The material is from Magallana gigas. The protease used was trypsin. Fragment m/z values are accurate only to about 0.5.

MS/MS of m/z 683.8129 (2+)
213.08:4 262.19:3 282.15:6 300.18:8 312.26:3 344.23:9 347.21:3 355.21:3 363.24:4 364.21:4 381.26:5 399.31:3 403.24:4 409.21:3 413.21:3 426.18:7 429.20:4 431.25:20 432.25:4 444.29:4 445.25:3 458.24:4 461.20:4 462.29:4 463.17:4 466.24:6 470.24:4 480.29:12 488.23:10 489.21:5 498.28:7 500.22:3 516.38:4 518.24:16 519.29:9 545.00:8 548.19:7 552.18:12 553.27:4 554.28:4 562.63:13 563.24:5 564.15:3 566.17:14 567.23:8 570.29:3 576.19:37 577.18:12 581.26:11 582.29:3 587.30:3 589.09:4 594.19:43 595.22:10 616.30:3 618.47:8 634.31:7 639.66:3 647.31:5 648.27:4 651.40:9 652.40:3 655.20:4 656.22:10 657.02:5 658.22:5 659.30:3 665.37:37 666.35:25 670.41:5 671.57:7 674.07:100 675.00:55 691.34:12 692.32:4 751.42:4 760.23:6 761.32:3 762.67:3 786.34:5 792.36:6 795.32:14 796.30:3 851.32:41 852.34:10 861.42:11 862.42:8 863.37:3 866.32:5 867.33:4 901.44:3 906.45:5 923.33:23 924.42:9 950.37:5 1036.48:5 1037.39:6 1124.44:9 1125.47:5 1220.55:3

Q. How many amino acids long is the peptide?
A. Its length is 13 residues.

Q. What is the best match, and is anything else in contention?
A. GDASIQDVDTAM[Oxidation]K (almost certain)

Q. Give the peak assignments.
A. 466.24 (y4) | 581.26 (y5) | 795.32 (y7) | 923.33 (y8) | 1036.48 (y9) | 562.63 (y10^2) | 444.29 (b5) | 786.34 (b8) | 901.44 (b9) | 1220.55 (b12) | 347.21 (y3-H2O) | 563.24 (y5-H2O) | 906.45 (y8-NH3) | 426.18 (b5-H2O) | 582.29 (y5 13C) | 796.30 (y7 13C) | 924.42 (y8 13C)

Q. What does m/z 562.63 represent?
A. The m/z 562.63 peak is y10^2, meaning the last 10 residues (SIQDVDTAMK), charge 2+.